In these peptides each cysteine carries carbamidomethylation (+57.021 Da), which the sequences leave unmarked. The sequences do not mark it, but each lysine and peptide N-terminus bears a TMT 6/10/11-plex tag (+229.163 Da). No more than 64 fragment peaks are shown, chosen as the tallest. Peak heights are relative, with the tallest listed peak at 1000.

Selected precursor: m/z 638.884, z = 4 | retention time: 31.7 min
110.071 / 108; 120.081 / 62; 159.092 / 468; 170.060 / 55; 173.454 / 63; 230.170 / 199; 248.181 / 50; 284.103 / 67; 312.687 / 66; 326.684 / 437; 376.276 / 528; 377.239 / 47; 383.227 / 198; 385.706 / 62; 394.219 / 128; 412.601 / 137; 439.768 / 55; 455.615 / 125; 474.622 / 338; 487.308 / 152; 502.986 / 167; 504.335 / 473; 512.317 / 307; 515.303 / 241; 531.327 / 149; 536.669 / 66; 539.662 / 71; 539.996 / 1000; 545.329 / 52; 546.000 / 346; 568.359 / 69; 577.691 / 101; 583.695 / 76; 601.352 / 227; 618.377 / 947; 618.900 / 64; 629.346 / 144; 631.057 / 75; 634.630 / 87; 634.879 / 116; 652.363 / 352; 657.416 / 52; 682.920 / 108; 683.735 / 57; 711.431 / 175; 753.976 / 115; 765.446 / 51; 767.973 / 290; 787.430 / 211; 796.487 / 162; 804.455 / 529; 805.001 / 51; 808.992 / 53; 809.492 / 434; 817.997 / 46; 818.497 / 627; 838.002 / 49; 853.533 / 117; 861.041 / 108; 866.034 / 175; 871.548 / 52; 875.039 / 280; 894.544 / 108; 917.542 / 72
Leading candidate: VGEHILKEGLTIWNQK (high)
Mods: only the fixed ones
Molecular formula: C109[13C]12H197N26[15N]3O30
Explained intensity: 75%
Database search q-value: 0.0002
From protein: A-kinase anchor protein 4 (AKAP4, Q5JQC9)
Location: 496-511
Taxon: Homo sapiens
Observed mass: 2551.507 Da
Fragment assignments:
376.276	y1
504.335	y2
618.377	y3
804.455	y4
917.542	y5
838.002	y10(2+)
894.544	y11(2+)
515.303	b3
652.363	b4
326.684	b4(2+)
765.446	b5
383.227	b5(2+)
439.768	b6(2+)
412.601	b7(3+)
682.920	b8(2+)
455.615	b8(3+)
711.431	b9(2+)
474.622	b9(3+)
767.973	b10(2+)
512.317	b10(3+)
818.497	b11(2+)
546.000	b11(3+)
875.039	b12(2+)
583.695	b12(3+)
683.735	b14(3+)
601.352	y3-NH3
787.430	y4-NH3
394.219	y4-NH3(2+)
809.492	b11-H2O(2+)
866.034	b12-H2O(2+)
487.308	a3
634.630	precursor-NH3(4+)
657.416	internal-LKEG
110.071	imm H
159.092	imm W
230.170	tag ion
634.879	precursor-NH3(4+) M+1

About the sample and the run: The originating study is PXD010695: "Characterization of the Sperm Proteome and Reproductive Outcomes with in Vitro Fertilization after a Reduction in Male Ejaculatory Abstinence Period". Source organism: Homo sapiens. Experimental condition: material: sperm from semen; clinical group: normal. Digestion was done with trypsin. Fragmentation: HCD; instrument: Orbitrap Fusion.